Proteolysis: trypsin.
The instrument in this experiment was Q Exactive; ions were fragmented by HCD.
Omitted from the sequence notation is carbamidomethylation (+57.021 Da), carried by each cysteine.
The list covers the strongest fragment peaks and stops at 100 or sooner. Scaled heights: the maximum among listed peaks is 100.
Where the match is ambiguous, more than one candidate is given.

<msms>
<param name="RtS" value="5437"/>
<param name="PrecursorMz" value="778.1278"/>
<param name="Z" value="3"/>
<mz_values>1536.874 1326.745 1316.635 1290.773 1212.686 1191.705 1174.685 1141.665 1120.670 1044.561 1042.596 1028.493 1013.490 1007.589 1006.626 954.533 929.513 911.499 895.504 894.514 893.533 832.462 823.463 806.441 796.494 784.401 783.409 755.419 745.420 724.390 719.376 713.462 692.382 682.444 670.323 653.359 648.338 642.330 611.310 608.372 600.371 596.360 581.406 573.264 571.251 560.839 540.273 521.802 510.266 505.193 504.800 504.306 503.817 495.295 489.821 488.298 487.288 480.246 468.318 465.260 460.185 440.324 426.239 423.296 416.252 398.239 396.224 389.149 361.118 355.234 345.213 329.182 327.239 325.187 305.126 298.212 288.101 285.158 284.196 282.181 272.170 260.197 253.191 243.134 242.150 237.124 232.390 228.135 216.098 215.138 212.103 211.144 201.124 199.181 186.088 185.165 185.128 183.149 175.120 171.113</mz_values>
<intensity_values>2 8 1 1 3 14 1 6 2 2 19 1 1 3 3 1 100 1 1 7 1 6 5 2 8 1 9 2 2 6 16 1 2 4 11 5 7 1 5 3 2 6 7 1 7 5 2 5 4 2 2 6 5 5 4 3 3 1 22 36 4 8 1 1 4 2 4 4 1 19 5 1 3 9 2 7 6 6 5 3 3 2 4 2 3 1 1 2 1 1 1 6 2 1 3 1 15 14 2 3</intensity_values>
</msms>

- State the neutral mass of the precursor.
  Computed: 2331.362 Da. Method: (m/z − 1.00728) × 3.

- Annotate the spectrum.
  int(IG) at 171.113, int(PI-CO) at 183.149, b2+ at 185.128, int(NA) at 186.088, int(PI) at 211.144, int(NP) at 212.103, int(IT) at 215.138, int(TN) at 216.098, int(IN) at 228.135, y2+ at 260.197, int(PIA) at 282.181, int(LIG) at 284.196, int(NAV) at 285.158, b3+ at 298.212, int(NPI) at 325.187, a4+ at 327.239, int(ITN) at 329.182, b4+ at 355.234, int(ACE) at 361.118, int(CEV) at 389.149, int(PINA) at 396.224, int(INAV) at 398.239, int(VIPI) at 423.296, a5+ at 440.324, int(ACEV) at 460.185, y8++ at 465.260, b5+ at 468.318, int(PINAV) at 495.295, y9++ at 521.802, int(PIACE) at 571.251, b6+ at 581.406, int(PINAVI) at 608.372, y5+ at 648.338, int(PIACEV) at 670.323, b7+ at 682.444, y6+ at 719.376, b8+ at 796.494, y7+ at 832.462, y8-H2O+ at 911.499, y8+ at 929.513, b10+ at 1006.626, y9+ at 1042.596, b11+ at 1120.670, y10+ at 1141.665, b12-NH3+ at 1174.685, b12+ at 1191.705, b13+ at 1290.773, y12+ at 1326.745, y14+ at 1536.874

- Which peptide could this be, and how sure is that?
  ALIGIITNPINAVIPIACEVLK (confident)

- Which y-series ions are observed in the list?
  y2, y5, y6, y7, y8, y9, y10, y12 and y14.

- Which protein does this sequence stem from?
  Malate dehydrogenase, mitochondrial (PSYICH_LOCUS11375, A0A9P0D411), residues 143 to 164.